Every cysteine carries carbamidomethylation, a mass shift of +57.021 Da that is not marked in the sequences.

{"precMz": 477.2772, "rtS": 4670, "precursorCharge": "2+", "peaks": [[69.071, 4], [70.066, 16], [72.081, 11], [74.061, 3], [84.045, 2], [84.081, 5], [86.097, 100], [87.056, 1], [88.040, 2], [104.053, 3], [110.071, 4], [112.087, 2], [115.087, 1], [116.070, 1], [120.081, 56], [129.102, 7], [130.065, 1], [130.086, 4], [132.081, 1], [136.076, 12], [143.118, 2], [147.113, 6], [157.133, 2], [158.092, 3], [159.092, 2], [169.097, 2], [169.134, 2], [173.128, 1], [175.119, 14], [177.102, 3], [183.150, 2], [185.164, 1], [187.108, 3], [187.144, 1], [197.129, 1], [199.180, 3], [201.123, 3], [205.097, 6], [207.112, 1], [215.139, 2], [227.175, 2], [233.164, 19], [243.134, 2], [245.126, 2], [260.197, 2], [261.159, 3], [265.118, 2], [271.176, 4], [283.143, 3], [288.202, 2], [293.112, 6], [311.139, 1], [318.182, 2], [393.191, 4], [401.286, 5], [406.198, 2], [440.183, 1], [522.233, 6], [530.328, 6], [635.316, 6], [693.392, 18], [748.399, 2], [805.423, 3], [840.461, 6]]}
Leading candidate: IFYEIIR (95%)
Molecular formula: C47H72N10O11
Calculated mass: 952.5382 Da
Precursor mass error: +1.7 ppm
Cleavages seen: 6 of 6
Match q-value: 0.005
Order not fixed by the main ion series: none
What each peak is: 175.119 -> y1, 288.202 -> y2, 401.286 -> y3, 530.328 -> y4, 693.392 -> y5, 840.461 -> y6, 261.159 -> b2, 158.092 -> y1-NH3, 271.176 -> y2-NH3, 233.164 -> a2, 199.180 -> internal II-CO, 215.139 -> internal EI-CO, 227.175 -> internal II, 243.134 -> internal EI, 265.118 -> internal YE-CO, 283.143 -> internal FY-CO, 293.112 -> internal YE, 311.139 -> internal FY, 406.198 -> internal YEI, 440.183 -> internal FYE, 84.045 -> immonium E-H2O, 86.097 -> immonium L/I, 112.087 -> immonium R-NH3, 120.081 -> immonium F, 136.076 -> immonium Y

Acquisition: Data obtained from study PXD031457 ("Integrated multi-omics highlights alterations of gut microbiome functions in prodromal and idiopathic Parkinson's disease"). The protein sample was treated with trypsin for digestion. Spectrometer: Q Exactive HF.